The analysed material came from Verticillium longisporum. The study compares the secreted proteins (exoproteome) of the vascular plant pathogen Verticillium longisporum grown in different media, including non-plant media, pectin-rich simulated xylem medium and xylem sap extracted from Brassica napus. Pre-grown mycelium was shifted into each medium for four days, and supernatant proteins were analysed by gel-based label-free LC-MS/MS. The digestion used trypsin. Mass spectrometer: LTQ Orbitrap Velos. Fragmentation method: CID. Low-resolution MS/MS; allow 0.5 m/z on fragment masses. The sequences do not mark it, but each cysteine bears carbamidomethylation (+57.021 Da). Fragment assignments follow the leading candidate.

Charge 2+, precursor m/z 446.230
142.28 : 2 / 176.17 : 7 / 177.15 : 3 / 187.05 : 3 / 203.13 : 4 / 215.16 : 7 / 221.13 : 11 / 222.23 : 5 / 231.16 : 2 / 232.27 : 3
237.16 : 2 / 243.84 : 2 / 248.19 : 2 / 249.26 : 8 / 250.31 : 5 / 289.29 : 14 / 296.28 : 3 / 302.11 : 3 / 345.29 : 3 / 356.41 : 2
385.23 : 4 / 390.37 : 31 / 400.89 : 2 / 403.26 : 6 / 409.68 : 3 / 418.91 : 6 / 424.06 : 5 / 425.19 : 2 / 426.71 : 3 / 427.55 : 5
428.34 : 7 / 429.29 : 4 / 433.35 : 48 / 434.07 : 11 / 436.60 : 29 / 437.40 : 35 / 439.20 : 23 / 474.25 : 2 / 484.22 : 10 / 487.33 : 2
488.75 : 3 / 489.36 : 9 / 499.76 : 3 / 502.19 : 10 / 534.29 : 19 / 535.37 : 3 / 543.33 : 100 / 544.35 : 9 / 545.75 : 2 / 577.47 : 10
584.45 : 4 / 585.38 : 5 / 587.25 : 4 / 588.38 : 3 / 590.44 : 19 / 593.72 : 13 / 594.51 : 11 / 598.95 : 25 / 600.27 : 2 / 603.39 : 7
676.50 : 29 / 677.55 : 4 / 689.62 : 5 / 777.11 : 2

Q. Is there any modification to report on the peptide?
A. Negative.

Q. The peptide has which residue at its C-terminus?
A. Arginine (R).

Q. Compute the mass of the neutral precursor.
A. Result 890.445 Da; calc: (m/z − 1.00728) × 2.

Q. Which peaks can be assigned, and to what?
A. 232.27 -> y(2) +GR | 289.29 -> y(3) +G | 390.37 -> y(4) +T | 489.36 -> y(5) +V | 590.44 -> y(6) +T | 203.13 -> b(2) +SD | 403.26 -> b(4) +VT | 603.39 -> b(6) +VT | 215.16 -> y(2)-NH3 | 385.23 -> b(4)-H2O | 585.38 -> b(6)-H2O | 437.40 -> precursor-H2O++

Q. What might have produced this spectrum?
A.
  SDVTVTGGR - very high, 99%